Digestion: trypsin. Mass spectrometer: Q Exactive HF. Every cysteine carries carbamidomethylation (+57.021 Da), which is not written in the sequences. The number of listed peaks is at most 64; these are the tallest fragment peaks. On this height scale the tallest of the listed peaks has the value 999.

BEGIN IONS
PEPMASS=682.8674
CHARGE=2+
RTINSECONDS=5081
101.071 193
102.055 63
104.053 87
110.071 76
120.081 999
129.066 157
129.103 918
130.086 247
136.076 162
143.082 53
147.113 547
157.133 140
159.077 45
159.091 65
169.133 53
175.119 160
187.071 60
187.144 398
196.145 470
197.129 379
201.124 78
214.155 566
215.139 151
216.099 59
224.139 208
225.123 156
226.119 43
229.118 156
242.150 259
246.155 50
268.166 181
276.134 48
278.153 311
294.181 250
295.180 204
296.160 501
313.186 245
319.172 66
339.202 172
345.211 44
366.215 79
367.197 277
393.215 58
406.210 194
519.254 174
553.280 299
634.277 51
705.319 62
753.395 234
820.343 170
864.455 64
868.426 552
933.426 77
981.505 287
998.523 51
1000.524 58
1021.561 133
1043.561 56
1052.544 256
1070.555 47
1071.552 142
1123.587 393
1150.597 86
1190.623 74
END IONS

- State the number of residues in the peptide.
  Residues: 13.

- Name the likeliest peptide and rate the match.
  QLAAIDTVFGAMK (prob. 99%)

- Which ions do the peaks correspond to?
  101.071: a1, 104.053: M immonium, 120.081: F immonium, 129.066: internal-GA, 129.103: y1-H2O, 130.086: y1-NH3, 143.082: internal-AA, 147.113: y1, 201.124: internal-TV, 214.155: a2, 224.139: b2-H2O, 225.123: b2-NH3, 229.118: internal-ID, 242.150: b2, 276.134: internal-FGA, 278.153: y2, 295.180: b3-H2O, 296.160: b3-NH3, 313.186: b3, 366.215: b4-H2O, 367.197: b4-NH3, 406.210: y4, 553.280: y5, 753.395: y7, 868.426: y8, 981.505: y9, 998.523: b10-H2O, 1052.544: y10, 1070.555: b11-NH3, 1123.587: y11

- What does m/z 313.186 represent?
  At m/z 313.186 the ion is b3, which denotes the first 3 residues (QLA), charge 1+.

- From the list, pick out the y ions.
  y1, y2, y4, y5, y7, y8, y9, y10 and y11.